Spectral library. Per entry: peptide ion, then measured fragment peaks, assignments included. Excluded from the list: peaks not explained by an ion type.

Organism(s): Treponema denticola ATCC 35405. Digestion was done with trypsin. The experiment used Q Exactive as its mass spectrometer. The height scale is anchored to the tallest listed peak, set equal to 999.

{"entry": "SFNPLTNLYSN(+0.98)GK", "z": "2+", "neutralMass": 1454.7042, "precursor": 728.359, "mz_array": [120.081, 129.102, 130.086, 136.076, 147.113, 183.149, 186.123, 187.108, 197.129, 204.134, 207.113, 211.144, 212.103, 215.140, 216.098, 235.107, 262.118, 294.181, 312.192, 319.161, 325.187, 329.182, 349.150, 388.184, 391.198, 406.193, 426.235, 539.320, 545.282, 569.255, 682.340, 796.385, 897.432, 1010.511, 1107.569], "intensity_array": [423, 405, 128, 294, 193, 245, 51, 60, 62, 260, 999, 136, 52, 46, 93, 276, 86, 54, 62, 187, 54, 111, 61, 70, 52, 233, 104, 87, 52, 204, 81, 107, 198, 58, 154], "ann": ["immonium F", "y1-H2O+", "y1-NH3+", "immonium Y", "y1+", "PL-CO internal", "y2-H2O+", "y2-NH3+", "LT-H2O internal", "y2+", "a2+", "PL internal", "NP internal", "LT internal", "TN internal", "b2+", "FN internal", "PLT-H2O internal", "PLT internal", "y3+", "NPL internal", "LTN internal", "b3+", "y4-H2O+", "NLY internal", "y4+", "NPLT internal", "PLTNL internal", "y10-H2O++", "y5+", "y6+", "y7+", "y8+", "y9+", "y10+"]}
Certainty: very strong